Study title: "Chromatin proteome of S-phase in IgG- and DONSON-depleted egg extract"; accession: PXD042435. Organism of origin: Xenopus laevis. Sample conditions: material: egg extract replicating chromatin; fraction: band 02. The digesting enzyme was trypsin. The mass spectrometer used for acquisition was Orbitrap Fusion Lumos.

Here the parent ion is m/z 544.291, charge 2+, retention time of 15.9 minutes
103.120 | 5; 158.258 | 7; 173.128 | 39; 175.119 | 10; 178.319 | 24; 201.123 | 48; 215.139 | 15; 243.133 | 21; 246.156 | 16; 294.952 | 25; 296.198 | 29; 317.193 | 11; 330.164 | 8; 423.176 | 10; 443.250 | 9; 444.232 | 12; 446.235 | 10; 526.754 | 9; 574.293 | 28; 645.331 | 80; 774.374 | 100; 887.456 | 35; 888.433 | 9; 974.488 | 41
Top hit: LSIEAQEAAR (high)
Modifications: none; Monoisotopic mass: 1086.5669 Da; Matched intensity: 85%; Backbone bonds with an ion: 9 of 9; Neutral mass: 1086.567 Da; Stretches of unproven order: none
Annotation: 774.374 (y7), 645.331 (y6), 201.123 (b2), 974.488 (y9), 173.128 (a2), 887.456 (y8), 296.198 (b3-H2O), 574.293 (y5), 243.133 (IE internal), 246.156 (y2), 215.139 (IE-CO internal), 444.232 (y8++), 317.193 (y3), 446.235 (y4), 175.119 (y1), 443.250 (b4), 330.164 (SIE internal)